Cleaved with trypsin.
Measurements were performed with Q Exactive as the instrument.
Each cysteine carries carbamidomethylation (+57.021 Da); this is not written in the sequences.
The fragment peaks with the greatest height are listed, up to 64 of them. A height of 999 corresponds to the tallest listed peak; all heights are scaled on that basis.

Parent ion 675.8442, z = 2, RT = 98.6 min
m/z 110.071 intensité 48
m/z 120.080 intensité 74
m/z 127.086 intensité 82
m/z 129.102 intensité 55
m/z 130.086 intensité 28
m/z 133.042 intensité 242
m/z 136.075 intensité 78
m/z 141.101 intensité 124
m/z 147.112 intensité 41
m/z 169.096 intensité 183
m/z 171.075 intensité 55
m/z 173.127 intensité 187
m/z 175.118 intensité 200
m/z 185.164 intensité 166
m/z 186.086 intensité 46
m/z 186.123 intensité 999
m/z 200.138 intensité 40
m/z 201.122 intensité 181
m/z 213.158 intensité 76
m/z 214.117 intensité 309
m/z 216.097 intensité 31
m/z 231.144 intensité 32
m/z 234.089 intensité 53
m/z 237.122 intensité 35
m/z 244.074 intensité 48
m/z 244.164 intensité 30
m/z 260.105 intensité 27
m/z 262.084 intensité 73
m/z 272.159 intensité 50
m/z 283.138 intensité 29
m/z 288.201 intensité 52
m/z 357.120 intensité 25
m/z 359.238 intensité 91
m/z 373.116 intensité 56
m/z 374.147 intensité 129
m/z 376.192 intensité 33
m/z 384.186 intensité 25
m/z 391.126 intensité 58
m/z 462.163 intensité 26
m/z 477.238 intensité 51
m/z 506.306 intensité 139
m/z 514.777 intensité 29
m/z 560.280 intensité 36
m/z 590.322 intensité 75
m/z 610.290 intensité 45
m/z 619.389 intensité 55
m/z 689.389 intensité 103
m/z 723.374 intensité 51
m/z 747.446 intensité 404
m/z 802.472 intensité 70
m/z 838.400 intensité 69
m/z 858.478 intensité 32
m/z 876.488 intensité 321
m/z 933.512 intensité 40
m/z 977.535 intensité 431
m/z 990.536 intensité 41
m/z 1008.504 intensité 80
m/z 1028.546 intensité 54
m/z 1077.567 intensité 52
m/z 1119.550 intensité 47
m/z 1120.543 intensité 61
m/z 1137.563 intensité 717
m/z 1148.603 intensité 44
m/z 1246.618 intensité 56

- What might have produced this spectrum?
  NVCTEAGLFAIR (0.99)

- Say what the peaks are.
  imm. F 120.080
imm. C(cam) 133.042
y1 175.118
a2 186.123
b2 214.117
internal CT-CO 234.089
internal CT-H2O 244.074
internal VC 260.105
internal CT 262.084
y2 288.201
b3-NH3 357.120
y3 359.238
internal CTE-H2O 373.116
b3 374.147
internal CTE 391.126
internal CTEA 462.163
y4 506.306
y10-H2O++ 560.280
y5 619.389
y7 747.446
y8-H2O 858.478
y8 876.488
y9 977.535
y10-H2O 1119.550
y10-NH3 1120.543
y10 1137.563

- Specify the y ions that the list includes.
  y1, y2, y3, y4, y5, y7, y8, y9 and y10.

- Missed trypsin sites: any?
  No.

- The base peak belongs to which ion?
  The peak at m/z 186.123 is the ion a2, which here means the first 2 residues (NV), charge 1+, minus CO.

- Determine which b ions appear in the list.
  b2 and b3.